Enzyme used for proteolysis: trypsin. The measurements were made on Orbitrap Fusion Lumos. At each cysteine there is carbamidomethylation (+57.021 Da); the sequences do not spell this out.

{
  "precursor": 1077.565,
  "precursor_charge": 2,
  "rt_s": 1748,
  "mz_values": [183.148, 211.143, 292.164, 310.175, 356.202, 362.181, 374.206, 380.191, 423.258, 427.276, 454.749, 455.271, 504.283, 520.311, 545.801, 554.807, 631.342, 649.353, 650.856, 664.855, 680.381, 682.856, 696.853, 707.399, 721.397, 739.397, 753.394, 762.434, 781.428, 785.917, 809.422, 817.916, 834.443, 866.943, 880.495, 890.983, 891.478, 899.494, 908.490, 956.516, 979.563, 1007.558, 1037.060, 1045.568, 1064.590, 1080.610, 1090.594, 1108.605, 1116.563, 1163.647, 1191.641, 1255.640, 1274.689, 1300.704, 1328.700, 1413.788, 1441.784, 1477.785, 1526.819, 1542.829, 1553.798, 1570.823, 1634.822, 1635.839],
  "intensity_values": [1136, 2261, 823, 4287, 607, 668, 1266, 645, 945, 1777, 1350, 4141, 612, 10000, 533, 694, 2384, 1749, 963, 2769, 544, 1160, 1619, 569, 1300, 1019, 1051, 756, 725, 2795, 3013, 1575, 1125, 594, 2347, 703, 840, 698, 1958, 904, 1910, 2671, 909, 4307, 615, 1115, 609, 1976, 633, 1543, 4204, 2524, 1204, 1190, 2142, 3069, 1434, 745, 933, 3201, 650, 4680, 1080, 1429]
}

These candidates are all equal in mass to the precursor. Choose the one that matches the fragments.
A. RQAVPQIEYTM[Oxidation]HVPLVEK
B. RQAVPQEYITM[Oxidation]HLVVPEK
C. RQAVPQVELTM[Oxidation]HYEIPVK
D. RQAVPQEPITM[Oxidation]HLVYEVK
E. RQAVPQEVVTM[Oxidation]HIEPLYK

Candidate E. Matched ions (b and y): 3 for A, 5 for B, 4 for C, 4 for D and 20 for E.

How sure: 99%
Fragment matches: internal PL-CO at 183.15, internal PL at 211.14, y2-H2O+ at 292.16, y2+ at 310.18, b3+ at 356.20, internal HIE-H2O at 362.18, internal PLY at 374.21, internal HIE at 380.19, y3+ at 423.26, a4+ at 427.28, b4+ at 455.27, b9++ at 504.28, y4+ at 520.31, b10-H2O++ at 545.80, b10++ at 554.81, y5-H2O+ at 631.34, y5+ at 649.35, b6+ at 680.38, b12++ at 696.85, b13++ at 753.39, y6+ at 762.43, a7+ at 781.43, b7+ at 809.42, b14++ at 817.92, a8+ at 880.50, y7+ at 899.49, b8+ at 908.49, a9+ at 979.56, b9+ at 1007.56, p-CH4SO++ at 1045.57, a10+ at 1080.61, b10-H2O+ at 1090.59, b10+ at 1108.61, b11-CH4SO+ at 1191.64, b11+ at 1255.64, b12-CH4SO+ at 1328.70, b13-CH4SO+ at 1441.78, b14-CH4SO+ at 1570.82, b14+ at 1634.82, b14+ isotope at 1635.84